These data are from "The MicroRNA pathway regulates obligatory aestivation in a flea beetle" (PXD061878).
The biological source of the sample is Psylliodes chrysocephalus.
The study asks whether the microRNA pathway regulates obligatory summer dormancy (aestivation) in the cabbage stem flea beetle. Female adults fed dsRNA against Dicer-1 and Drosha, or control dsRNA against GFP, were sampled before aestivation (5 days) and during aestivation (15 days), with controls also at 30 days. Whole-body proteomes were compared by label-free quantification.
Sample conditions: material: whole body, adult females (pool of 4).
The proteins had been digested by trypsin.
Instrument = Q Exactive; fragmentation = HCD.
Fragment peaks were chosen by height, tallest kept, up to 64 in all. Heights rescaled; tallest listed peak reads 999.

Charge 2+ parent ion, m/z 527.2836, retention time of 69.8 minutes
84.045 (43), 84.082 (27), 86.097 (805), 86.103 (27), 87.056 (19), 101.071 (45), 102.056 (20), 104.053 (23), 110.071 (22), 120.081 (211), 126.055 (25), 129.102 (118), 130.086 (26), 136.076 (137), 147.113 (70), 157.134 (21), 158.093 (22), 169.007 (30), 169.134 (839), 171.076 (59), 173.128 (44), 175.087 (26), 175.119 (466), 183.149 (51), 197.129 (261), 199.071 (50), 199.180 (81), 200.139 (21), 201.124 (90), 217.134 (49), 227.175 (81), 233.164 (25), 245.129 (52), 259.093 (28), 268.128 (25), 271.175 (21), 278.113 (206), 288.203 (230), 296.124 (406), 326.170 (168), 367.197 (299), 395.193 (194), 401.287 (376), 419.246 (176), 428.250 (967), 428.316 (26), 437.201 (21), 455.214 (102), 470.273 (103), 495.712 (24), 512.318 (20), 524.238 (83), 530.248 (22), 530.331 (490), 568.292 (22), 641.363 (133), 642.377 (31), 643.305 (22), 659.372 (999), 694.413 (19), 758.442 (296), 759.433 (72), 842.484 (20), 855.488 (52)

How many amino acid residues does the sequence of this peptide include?
9 amino acid residues.

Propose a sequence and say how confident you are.
1. [Gln->pyro-Glu]-QSPVEELLR - 99%

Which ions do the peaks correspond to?
84.045 a(1)
86.097 immonium L/I
101.071 immonium Q
102.056 immonium E
158.093 y(1)-NH3
169.134 PV-CO internal
171.076 a(2)
175.119 y(1)
197.129 PV internal
199.071 b(2)
199.180 LL-CO internal
227.175 LL internal
259.093 EE internal
268.128 a(3)
271.175 y(2)-NH3
278.113 b(3)-H2O
288.203 y(2)
296.124 b(3)
326.170 PVE internal
367.197 a(4)
395.193 b(4)
401.287 y(3)
419.246 y(7)-H2O^2
428.250 y(7)^2
455.214 PVEE internal
512.318 y(4)-H2O
524.238 b(5)
530.331 y(4)
641.363 y(5)-H2O
659.372 y(5)
758.442 y(6)
855.488 y(7)

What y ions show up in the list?
y1, y2, y3, y4, y5, y6 and y7.

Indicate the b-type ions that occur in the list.
b2, b3, b4 and b5.

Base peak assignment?
The signal at m/z 659.372 corresponds to y(5), namely the last 5 residues (EELLR), charge 1+.

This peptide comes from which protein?
Ig-like domain-containing protein (PSYICH_LOCUS13317, A0A9P0D3B4), residues 219 to 227.